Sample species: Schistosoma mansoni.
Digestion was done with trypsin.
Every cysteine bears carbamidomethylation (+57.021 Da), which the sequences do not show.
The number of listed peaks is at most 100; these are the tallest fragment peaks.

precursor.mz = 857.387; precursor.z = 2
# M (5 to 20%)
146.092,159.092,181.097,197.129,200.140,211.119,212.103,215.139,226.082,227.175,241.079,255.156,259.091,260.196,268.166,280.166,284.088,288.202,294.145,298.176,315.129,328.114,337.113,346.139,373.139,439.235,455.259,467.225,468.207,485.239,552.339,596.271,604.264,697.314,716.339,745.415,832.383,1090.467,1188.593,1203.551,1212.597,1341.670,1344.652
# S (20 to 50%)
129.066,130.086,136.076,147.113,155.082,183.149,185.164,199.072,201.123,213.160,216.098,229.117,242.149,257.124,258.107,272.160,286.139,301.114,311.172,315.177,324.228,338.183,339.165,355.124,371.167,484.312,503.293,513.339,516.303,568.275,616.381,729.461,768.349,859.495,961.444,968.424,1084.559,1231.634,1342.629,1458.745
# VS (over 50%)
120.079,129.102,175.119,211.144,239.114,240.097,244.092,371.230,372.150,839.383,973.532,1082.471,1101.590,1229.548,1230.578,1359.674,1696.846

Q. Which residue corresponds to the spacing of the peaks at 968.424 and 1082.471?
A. The peaks are 114.047 apart, matching asparagine (N) with residue mass 114.043.

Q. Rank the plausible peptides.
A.
1. NEQLFNEAAEEYTR (confidence 99%)

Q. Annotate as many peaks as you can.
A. 120.079 -> immonium F | 136.076 -> immonium Y | 175.119 -> y1 | 216.098 -> a2 | 226.082 -> b2-H2O | 244.092 -> b2 | 315.129 -> int(NEA) | 355.124 -> b3-NH3 | 372.150 -> b3 | 439.235 -> y3 | 467.225 -> b4-H2O | 468.207 -> b4-NH3 | 485.239 -> b4 | 568.275 -> y4 | 697.314 -> y5 | 768.349 -> y6 | 839.383 -> y7 | 968.424 -> y8 | 1082.471 -> y9 | 1229.548 -> y10 | 1342.629 -> y11
Probable second peptide in the scan: QQVEEQDEIINTLR, 2+, precursor 857.93. Ions: 257.124 -> b2 | 288.202 -> y2 | 503.293 -> y4 | 616.381 -> y5 | 729.461 -> y6 | 973.532 -> y8 | 1101.590 -> y9 | 1359.674 -> y11 | 1458.745 -> y12